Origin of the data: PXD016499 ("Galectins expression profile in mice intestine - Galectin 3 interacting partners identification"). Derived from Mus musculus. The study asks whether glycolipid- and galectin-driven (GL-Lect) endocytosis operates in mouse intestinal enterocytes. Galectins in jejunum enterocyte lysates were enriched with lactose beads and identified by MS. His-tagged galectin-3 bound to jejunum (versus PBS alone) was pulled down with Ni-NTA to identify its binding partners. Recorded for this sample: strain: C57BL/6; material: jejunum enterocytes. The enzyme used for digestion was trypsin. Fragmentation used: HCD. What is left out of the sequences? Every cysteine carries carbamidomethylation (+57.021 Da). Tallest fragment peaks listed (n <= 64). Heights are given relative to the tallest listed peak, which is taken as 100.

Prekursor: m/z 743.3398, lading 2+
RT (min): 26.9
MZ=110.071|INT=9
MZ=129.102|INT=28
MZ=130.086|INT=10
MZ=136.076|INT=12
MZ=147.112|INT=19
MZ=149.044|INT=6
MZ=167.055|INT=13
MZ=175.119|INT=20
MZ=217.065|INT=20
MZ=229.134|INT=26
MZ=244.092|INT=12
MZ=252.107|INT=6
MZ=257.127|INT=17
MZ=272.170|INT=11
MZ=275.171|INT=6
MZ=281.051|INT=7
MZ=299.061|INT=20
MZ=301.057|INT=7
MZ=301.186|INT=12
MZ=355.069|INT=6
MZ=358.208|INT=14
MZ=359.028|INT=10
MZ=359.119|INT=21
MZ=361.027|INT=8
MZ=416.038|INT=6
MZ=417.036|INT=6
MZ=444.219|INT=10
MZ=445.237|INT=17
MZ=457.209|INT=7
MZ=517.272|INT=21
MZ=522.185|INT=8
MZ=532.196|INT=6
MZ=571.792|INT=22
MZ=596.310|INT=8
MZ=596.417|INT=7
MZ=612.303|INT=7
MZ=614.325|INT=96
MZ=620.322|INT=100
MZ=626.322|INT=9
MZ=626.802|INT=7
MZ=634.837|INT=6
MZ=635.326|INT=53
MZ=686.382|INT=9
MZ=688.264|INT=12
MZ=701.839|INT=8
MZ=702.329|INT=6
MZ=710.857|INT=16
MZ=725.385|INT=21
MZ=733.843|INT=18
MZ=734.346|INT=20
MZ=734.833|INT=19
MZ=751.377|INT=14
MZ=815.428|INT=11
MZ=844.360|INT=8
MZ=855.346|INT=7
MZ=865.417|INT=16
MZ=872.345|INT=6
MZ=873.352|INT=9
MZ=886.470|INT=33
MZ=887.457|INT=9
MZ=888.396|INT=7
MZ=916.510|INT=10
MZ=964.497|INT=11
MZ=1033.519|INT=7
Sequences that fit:
- NEDYVNHPPGTSR (0.99)
Calculated monoisotopic mass: 1484.6644 Da; Cleavages seen: 8 of 12; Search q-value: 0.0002; Protein's organism: Mus musculus; Measured neutral mass: 1484.665 Da
Peak identities: 110.071 [Imm-H], 136.076 [Imm-Y], 175.119 [y1], 244.092 [b2], 359.119 [b3], 517.272 [y5], 522.185 [b4], 596.310 [y6-H2O], 614.325 [y6], 734.346 [precursor-H2O^2+], 734.833 [precursor-NH3^2+], 751.377 [y7], 844.360 [a7], 865.417 [y8], 872.345 [b7], 964.497 [y9]